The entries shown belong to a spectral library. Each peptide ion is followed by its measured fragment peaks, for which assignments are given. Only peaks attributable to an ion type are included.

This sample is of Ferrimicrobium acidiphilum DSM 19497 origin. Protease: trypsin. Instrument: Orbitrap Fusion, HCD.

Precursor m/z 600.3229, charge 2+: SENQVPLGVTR
171.112/80 <int(LG)>, 189.087/28 <a2>, 217.082/37 <b2>, 243.109/101 <int(NQ)>, 270.182/54 <int(LGV)>, 331.124/31 <b3>
342.179/41 <int(NQV)>, 432.260/26 <y4>, 459.185/154 <b4>, 530.255/35 <a5>, 540.248/24 <b5-H2O>, 541.224/43 <b5-NH3>
558.253/101 <b5>, 642.395/999 <y6>, 741.462/211 <y7>, 869.523/67 <y8>
Chance of being right: 0.99